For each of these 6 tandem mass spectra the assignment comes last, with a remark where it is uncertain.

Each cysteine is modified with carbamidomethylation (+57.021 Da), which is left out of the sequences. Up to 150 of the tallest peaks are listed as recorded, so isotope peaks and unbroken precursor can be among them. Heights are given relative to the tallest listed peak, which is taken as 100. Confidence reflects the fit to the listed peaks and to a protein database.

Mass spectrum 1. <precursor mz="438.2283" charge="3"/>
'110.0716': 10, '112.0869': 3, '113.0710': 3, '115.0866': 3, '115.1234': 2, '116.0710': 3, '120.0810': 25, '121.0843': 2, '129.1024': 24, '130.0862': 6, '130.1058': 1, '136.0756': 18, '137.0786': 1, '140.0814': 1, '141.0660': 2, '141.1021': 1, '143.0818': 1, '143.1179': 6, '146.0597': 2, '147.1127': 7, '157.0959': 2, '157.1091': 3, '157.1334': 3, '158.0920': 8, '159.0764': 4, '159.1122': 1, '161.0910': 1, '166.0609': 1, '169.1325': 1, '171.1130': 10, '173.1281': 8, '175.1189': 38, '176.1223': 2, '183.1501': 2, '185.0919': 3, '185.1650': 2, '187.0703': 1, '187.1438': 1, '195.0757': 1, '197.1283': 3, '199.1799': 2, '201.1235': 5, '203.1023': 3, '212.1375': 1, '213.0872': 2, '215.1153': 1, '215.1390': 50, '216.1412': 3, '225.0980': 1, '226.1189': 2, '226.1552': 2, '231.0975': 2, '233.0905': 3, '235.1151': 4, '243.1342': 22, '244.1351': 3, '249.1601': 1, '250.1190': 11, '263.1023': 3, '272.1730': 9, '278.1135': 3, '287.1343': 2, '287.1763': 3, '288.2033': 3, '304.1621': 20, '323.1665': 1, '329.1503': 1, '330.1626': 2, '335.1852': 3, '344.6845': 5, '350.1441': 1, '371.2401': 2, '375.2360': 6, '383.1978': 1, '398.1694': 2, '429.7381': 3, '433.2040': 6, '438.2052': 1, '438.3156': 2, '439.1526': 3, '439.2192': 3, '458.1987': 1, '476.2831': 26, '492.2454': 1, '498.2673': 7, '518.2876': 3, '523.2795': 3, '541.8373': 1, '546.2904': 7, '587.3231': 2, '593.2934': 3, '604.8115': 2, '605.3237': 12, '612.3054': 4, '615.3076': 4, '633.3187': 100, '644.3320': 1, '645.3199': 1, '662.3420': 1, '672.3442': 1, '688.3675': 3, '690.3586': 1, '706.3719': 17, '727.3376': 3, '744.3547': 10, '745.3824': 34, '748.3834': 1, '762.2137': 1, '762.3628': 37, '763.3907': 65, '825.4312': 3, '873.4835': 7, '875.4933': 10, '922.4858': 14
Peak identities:
m/z 175.1189: y1 +R
m/z 288.2033: y2 +L
m/z 287.1763: y4²⁺ +ER
m/z 688.3675: y5 +D
m/z 825.4312: y6 +H
m/z 922.4858: y7 +P
m/z 518.2876: y8²⁺ +L
m/z 278.1135: b2 +NY
m/z 157.1091: y1-H2O
m/z 158.0920: y1-NH3
m/z 250.1190: a2
m/z 110.0716: H immonium
m/z 112.0869: R-NH3 immonium
m/z 136.0756: Y immonium
m/z 137.0786: Y immonium isotope
m/z 176.1223: y1 isotope
Top candidate: NYLPHDERLR (confidence 80%)

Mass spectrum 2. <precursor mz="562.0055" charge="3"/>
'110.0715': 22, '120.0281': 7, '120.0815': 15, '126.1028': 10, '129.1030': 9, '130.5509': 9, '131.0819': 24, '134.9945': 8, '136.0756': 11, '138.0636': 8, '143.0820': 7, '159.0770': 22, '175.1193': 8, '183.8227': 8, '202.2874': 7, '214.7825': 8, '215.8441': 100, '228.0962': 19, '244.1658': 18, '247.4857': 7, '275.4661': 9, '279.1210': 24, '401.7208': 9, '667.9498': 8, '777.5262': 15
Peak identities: no ion series assigned
Top candidate: unidentified

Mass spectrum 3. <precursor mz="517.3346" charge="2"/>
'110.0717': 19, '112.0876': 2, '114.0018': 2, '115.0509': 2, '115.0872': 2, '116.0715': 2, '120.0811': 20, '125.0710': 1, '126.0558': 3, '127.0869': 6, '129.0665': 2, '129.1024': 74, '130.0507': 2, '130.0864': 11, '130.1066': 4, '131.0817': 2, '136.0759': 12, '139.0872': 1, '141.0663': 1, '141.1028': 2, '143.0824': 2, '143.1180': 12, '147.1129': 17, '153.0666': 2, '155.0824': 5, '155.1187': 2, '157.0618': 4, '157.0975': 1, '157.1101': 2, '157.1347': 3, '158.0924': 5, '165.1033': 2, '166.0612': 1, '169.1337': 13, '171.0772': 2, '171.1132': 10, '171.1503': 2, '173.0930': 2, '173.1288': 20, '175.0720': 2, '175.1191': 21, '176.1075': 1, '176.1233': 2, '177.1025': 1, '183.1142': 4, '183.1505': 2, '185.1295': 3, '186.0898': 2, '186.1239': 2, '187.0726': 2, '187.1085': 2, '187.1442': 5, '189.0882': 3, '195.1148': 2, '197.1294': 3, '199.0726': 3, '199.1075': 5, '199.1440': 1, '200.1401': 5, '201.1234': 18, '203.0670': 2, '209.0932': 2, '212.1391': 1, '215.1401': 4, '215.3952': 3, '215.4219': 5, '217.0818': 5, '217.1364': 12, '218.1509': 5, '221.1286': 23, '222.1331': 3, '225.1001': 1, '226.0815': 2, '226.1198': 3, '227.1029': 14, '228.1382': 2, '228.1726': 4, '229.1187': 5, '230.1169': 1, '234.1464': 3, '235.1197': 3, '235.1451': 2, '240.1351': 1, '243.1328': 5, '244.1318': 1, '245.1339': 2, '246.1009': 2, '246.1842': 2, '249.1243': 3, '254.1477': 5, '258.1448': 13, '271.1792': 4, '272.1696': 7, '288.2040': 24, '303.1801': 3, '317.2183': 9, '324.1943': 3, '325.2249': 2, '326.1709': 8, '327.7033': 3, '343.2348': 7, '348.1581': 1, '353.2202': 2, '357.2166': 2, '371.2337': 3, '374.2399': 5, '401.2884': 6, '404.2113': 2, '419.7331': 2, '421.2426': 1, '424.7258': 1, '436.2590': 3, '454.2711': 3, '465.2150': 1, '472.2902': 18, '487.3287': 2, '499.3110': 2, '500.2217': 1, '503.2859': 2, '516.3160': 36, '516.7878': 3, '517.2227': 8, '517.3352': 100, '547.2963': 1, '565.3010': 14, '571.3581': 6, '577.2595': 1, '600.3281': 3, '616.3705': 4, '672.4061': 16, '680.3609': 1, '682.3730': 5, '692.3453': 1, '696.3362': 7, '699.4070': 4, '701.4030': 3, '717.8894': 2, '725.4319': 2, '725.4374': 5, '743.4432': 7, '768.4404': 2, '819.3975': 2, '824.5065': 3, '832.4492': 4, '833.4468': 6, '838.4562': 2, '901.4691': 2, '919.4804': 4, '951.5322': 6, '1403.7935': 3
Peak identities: no ion series assigned
Top candidate: not identified

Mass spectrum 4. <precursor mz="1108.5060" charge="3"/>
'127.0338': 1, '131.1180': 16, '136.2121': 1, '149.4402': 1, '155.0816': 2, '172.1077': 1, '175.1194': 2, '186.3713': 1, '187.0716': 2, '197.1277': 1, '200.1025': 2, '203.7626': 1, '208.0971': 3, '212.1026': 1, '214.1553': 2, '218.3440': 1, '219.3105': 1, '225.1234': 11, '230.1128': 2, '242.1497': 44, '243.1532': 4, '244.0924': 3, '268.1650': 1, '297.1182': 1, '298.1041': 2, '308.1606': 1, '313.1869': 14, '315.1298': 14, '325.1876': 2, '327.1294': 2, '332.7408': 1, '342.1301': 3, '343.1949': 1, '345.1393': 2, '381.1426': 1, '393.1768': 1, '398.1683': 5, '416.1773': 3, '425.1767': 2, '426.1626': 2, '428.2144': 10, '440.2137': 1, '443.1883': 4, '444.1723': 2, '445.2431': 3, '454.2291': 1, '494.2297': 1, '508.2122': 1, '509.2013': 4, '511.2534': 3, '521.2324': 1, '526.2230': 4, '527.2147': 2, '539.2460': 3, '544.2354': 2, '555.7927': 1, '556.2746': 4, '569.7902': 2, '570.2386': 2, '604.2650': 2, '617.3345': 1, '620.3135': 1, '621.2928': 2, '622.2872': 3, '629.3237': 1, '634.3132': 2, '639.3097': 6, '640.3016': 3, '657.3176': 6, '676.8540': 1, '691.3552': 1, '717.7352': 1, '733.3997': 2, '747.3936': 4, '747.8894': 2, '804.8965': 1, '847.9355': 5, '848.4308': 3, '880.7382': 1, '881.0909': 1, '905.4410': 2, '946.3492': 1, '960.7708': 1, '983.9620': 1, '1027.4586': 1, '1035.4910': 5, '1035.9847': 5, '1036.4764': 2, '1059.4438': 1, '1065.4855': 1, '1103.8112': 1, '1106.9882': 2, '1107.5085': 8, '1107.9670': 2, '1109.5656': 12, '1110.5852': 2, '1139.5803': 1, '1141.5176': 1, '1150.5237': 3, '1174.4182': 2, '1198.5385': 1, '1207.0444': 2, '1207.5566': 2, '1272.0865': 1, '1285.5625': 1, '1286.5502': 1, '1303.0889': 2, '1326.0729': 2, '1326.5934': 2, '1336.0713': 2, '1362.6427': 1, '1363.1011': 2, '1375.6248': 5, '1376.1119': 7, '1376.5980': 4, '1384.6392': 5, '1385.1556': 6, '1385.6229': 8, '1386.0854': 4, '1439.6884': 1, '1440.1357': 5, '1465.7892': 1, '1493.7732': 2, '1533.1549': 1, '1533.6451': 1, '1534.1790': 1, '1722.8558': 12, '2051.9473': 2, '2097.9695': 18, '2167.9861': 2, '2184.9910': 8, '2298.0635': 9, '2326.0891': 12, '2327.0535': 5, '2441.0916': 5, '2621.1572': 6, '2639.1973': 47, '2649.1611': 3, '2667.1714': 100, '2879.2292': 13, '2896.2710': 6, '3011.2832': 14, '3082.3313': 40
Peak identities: no ion series assigned
Top candidate: unknown

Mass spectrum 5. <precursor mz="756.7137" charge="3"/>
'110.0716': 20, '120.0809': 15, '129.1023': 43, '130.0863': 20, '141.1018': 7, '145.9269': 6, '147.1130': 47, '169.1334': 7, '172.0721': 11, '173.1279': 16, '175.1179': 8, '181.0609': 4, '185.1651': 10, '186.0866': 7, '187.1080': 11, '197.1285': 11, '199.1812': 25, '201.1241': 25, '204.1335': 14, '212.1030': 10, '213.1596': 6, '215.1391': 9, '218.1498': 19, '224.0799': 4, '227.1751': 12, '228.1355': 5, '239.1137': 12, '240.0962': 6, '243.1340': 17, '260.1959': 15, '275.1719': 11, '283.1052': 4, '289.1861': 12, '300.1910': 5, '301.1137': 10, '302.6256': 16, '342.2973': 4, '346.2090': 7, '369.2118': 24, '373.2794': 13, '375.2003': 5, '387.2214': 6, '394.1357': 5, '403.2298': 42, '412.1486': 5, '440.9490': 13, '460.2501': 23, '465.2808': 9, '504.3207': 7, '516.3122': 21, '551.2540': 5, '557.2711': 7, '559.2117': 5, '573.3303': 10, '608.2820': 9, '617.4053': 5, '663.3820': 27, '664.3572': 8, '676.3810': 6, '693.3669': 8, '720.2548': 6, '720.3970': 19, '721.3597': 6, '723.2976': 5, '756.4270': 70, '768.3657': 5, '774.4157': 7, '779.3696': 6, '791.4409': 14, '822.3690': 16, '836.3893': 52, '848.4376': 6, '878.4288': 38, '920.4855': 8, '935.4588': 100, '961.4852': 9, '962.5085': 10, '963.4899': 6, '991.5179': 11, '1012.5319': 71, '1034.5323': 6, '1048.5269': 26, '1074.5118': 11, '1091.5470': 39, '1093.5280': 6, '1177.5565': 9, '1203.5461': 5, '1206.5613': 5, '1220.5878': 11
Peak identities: no ion series assigned
Top candidate: no peptide assigned

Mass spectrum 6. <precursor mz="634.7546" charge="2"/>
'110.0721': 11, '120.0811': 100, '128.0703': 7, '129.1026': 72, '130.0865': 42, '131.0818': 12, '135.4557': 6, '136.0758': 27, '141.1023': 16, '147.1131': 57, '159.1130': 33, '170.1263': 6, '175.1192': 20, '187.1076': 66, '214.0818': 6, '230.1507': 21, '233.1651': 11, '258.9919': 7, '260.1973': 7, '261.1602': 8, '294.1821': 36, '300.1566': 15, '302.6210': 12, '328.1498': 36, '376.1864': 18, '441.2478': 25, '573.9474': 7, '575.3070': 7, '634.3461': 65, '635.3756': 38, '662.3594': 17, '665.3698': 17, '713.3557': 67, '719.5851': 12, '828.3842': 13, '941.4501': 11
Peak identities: no ion series assigned
Top candidate: no peptide assigned

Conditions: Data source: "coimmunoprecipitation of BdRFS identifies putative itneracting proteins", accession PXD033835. Taxon: Brachypodium distachyon. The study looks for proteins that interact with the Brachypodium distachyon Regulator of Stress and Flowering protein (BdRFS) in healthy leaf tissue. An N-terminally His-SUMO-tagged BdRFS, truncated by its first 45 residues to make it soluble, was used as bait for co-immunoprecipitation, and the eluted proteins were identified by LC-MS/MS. The protein sample was treated with trypsin for digestion. Instrument: Q Exactive HF. Where isotope peaks gave a fragment's charge, it was converted to its singly charged m/z.